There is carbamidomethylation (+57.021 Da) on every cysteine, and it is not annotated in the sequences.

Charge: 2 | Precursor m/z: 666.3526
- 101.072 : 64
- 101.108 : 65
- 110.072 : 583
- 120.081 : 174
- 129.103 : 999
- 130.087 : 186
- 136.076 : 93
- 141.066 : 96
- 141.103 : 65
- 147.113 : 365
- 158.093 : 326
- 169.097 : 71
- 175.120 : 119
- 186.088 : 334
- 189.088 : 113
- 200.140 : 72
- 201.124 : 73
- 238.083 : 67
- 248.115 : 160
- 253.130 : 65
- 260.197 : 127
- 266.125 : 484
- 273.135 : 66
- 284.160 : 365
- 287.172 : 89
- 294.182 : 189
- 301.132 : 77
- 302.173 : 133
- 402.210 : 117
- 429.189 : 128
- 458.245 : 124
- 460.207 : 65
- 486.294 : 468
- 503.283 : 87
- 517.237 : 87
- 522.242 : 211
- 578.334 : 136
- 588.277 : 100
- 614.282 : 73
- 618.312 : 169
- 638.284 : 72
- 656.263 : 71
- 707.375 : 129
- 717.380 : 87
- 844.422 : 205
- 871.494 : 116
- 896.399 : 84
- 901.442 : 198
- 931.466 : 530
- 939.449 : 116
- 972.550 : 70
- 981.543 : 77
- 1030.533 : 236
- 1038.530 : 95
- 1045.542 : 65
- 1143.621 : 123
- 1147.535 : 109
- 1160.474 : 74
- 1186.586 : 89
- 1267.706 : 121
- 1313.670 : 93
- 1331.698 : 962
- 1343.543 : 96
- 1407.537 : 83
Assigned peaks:
ion	m/z
y1	147.113
y2	294.182
y6	578.334
y7	707.375
y9	931.466
y10	1030.533
y11	1143.621
b2	189.088
b3	302.173
b10	939.449
b11	1038.530
y1-H2O	129.103
y1-NH3	130.087
b3-H2O	284.160
precursor	1331.698
internal-GAG	186.088
immonium K	101.108
immonium H	110.072
immonium F	120.081
Best candidate: TSLVSHEGAGVFK (prob. 99%)
Chemical formula: C59H94N16O19
Calculated mass: 1330.6881 Da
Precursor mass error: +1.9 ppm
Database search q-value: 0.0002
Species: Streptomyces rimosus
Residues whose order the peaks leave open: T1-S2, S5-H6, G8-G10

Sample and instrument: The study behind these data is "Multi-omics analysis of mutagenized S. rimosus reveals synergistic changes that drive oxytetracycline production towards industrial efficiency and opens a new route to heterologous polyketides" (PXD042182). Source organism: Streptomyces rimosus subsp. rimosus. Sample conditions: material: cells. The sample was digested using trypsin. The data come from Q Exactive HF. Where isotope peaks gave a fragment's charge, it was converted to its singly charged m/z.